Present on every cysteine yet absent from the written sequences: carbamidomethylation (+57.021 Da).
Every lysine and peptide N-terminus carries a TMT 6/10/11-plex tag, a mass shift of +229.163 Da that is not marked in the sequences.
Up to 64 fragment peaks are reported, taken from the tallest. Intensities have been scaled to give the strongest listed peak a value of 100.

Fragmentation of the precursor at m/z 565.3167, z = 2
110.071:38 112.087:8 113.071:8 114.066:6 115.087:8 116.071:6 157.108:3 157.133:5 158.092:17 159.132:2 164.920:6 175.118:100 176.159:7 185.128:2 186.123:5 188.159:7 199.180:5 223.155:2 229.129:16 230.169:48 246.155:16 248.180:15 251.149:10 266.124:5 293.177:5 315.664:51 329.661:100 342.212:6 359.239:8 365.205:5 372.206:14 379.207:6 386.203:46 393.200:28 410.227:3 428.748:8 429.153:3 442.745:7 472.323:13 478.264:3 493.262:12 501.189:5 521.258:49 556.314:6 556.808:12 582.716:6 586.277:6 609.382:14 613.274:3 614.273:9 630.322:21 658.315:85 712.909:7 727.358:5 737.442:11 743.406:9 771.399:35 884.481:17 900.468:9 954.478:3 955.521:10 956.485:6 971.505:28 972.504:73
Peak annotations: 110.071 (imm H), 112.087 (imm R-17), 157.108 (y1-18), 157.133 (internal IA-28), 158.092 (y1-17), 175.118 (y1), 185.128 (internal IA), 223.155 (internal HL-28), 229.129 (y2-17), 230.169 (cleaved tag), 246.155 (y2), 251.149 (internal HL), 266.124 (internal QH), 342.212 (y3-17), 359.239 (y3), 365.205 (a1), 379.207 (internal QHL), 386.203 (b4^2+), 393.200 (b1), 442.745 (b5^2+), 472.323 (y4), 478.264 (b6^2+), 493.262 (a2), 521.258 (b2), 556.314 (parent-18^2+), 556.808 (parent-17^2+), 609.382 (y5), 630.322 (a3), 658.315 (b3), 737.442 (y6), 743.406 (a4), 771.399 (b4), 884.481 (b5), 955.521 (b6)
ID: M[Dioxidation]QHLIAR - 90%
Mods: dioxidation on M1 | Formula: C45[13C]4H85N14[15N]O13S | Precursor mass error: -7.8 ppm | Share of listed intensity explained: 62% | Cleavages seen: 6 of 6 | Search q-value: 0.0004 | Source protein: Pyruvate kinase PKM (Pkm, P52480) | Location: 377-383 | Protein's organism: Mus musculus | Precursor neutral mass: 1128.619 Da

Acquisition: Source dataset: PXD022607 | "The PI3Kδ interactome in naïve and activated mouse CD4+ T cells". The sample was obtained from Mus musculus. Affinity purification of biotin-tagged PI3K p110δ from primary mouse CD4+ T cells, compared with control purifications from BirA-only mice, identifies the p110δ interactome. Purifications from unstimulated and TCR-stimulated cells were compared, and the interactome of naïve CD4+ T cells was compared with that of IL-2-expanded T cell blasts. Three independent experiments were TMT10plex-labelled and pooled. The sample: material: CD4+ T cell blasts; extract: streptavidin affinity purification; mixed: p110δ-AviTag vs control pull-down, unstimulated vs TCR-stimulated. The protease used was trypsin. Fragmentation: HCD; instrument: Q Exactive Plus.